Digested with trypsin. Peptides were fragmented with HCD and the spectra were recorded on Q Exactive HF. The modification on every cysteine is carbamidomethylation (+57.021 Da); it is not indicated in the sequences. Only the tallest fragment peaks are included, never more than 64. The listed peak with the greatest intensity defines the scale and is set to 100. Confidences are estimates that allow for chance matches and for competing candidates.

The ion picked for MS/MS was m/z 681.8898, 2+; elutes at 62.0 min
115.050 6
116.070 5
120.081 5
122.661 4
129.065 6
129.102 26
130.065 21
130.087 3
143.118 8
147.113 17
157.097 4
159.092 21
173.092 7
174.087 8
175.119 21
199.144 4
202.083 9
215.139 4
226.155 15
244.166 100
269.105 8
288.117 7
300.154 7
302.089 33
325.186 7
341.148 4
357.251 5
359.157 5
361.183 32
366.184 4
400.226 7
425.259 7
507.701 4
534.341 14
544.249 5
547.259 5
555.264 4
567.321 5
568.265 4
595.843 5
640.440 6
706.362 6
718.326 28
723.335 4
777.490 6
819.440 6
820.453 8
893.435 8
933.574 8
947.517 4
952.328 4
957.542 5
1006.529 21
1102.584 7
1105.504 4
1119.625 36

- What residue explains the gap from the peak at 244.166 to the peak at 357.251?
  Here the gap is 113.085, a match for leucine or isoleucine (L/I) with its residue mass of 113.084.

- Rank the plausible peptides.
  TADAAGVHGIIIPK
Match confidence: 0.99

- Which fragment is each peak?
  y1-H2O 129.102 | y1-NH3 130.087 | y1 147.113 | b2 173.092 | y2-H2O 226.155 | y2 244.166 | b3 288.117 | b4-H2O 341.148 | y3 357.251 | b4 359.157 | b7-H2O 568.265 | y12²⁺ 595.843 | y6 640.440 | b8 723.335 | y7 777.490 | b10 893.435 | y9 933.574 | b11 1006.529 | b12 1119.625

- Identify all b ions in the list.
  b2, b3, b4, b8, b10, b11 and b12.

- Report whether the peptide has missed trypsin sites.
  No missed cleavages.

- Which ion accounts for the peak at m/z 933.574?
  The identity of the m/z 933.574 peak is y9: the last 9 residues (GVHGIIIPK), charge 1+.